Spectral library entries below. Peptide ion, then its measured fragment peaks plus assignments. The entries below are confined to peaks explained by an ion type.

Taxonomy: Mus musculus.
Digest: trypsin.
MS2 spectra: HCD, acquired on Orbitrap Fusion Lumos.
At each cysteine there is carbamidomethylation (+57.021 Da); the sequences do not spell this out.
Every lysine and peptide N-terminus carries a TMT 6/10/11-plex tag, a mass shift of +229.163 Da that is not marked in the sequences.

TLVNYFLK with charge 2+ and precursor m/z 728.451
* 230.17 : 999 cleaved tag
* 376.28 : 307 y_1
* 444.30 : 203 b_2
* 331.22 : 183 b_1
* 820.48 : 178 b_5
* 657.41 : 149 b_4
* 120.08 : 127 imm. F
* 543.37 : 126 b_3
* 136.08 : 107 imm. Y
* 799.49 : 103 y_4
* 636.43 : 96 y_3
* 489.36 : 90 y_2
* 967.54 : 86 b_6
* 913.53 : 81 y_5
* 1012.60 : 75 y_6
* 939.55 : 72 a_6
Chance of being right: 99%

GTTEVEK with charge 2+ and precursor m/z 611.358
* 230.17 : 999 cleaved tag
* 618.33 : 365 b_4
* 376.28 : 314 y_1
* 846.44 : 262 b_6
* 604.39 : 189 y_3
* 505.32 : 173 y_2
* 717.40 : 168 b_5
* 602.36 : 99 precursor-H2O^2+
* 689.40 : 94 a_5
* 388.24 : 92 b_2
* 834.48 : 91 y_5
* 590.34 : 89 a_4
* 287.19 : 72 b_1
* 360.24 : 64 a_2
* 733.43 : 59 y_4
* 489.29 : 57 b_3
* 600.32 : 47 b_4-H2O
* 818.45 : 34 a_6
Chance of being right: 99%

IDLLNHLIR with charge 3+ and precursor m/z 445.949
* 458.28 : 999 b_2
* 230.17 : 573 cleaved tag
* 175.12 : 346 y_1
* 571.36 : 339 b_3
* 401.29 : 254 y_3
* 288.20 : 152 y_2
* 652.39 : 129 y_5
* 538.35 : 121 y_4
* 158.09 : 105 y_1-NH3
* 684.45 : 104 b_4
* 343.25 : 102 b_1
* 635.36 : 93 y_5-NH3
* 251.15 : 85 int. HL
* 271.18 : 66 y_2-NH3
* 252.11 : 63 int. NH
* 269.68 : 62 y_4^2+
* 365.19 : 60 int. LNH
* 765.47 : 58 y_6
* 798.49 : 57 b_5
* 543.37 : 54 a_3
* 315.26 : 53 a_1
* 748.45 : 51 y_6-NH3
* 110.07 : 50 imm. H
Chance of being right: 99%

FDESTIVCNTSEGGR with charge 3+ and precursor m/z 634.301
* 809.39 : 999 b_5
* 791.38 : 738 b_5-H2O
* 880.36 : 622 y_8
* 492.27 : 414 b_2
* 720.33 : 412 y_7
* 708.34 : 386 b_4
* 922.47 : 342 b_6
* 979.43 : 329 y_9
* 781.39 : 321 a_5
* 505.24 : 305 y_5
* 621.31 : 297 b_3
* 289.16 : 285 y_3
* 606.28 : 268 y_6
* 690.33 : 251 b_4-H2O
* 230.17 : 210 cleaved tag
* 863.33 : 194 y_8-NH3
* 904.46 : 142 b_6-H2O
* 894.48 : 140 a_6
* 703.30 : 137 y_7-NH3
* 418.20 : 124 y_4
* 275.08 : 108 int. CN
* 1022.54 : 100 b_7 isotope
* 377.24 : 98 b_1
* 175.12 : 94 y_1
* 1021.54 : 91 b_7
* 862.35 : 89 y_8-H2O
* 272.14 : 77 y_3-NH3
* 962.40 : 72 y_9-NH3
* 702.32 : 69 y_7-H2O
* 593.31 : 68 a_3
* 133.04 : 67 imm. C(cam)
* 680.35 : 67 a_4
* 216.10 : 61 int. NT
* 260.11 : 55 int. VC
* 158.09 : 55 y_1-NH3
* 376.13 : 54 int. CNT
* 588.27 : 44 y_6-H2O
* 961.42 : 38 y_9-H2O
* 488.21 : 38 y_5-NH3
* 349.24 : 34 a_1
* 232.14 : 32 y_2
* 215.11 : 28 y_2-NH3
Chance of being right: 99%

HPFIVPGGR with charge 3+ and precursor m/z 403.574
* 367.23 : 999 b_1
* 386.21 : 716 y_4
* 230.17 : 659 cleaved tag
* 217.13 : 296 int. PF-CO
* 611.35 : 253 b_3
* 339.23 : 233 a_1
* 369.19 : 232 y_4-NH3
* 175.12 : 192 y_1
* 289.16 : 148 y_3
* 485.28 : 138 y_5
* 598.37 : 118 y_6
* 245.13 : 111 int. PF
* 272.14 : 97 y_3-NH3
* 583.36 : 88 a_3
* 158.09 : 63 y_1-NH3
* 212.10 : 58 int. PGG
* 306.18 : 56 b_3^2+
* 464.28 : 53 b_2
* 193.61 : 51 y_4^2+
* 155.08 : 47 int. PG
* 232.64 : 47 b_2^2+
* 232.14 : 43 y_2
* 696.44 : 41 a_4
* 120.08 : 39 imm. F
* 110.07 : 36 imm. H
* 368.21 : 34 y_4-H2O
* 215.11 : 34 y_2-NH3
* 184.12 : 30 b_1^2+
* 724.43 : 24 b_4
* 745.44 : 24 y_7
* 358.21 : 20 int. PFI
Chance of being right: 99%

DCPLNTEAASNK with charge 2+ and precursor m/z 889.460
* 230.17 : 999 cleaved tag
* 376.28 : 622 y_1
* 345.20 : 373 b_1
* 477.23 : 304 a_2
* 505.23 : 207 b_2
* 577.35 : 199 y_3
* 829.41 : 178 b_5
* 1059.50 : 156 b_7
* 719.43 : 147 y_5
* 648.39 : 139 y_4
* 602.28 : 132 b_3
* 490.32 : 86 y_2
* 687.37 : 82 a_4
* 1130.54 : 70 b_8
* 715.37 : 68 b_4
* 325.19 : 64 int. PLN
* 848.46 : 55 y_6
* 1273.70 : 55 y_10
* 371.18 : 49 int. CPL
* 930.46 : 49 b_6
* 912.45 : 43 b_6-H2O
Chance of being right: 99%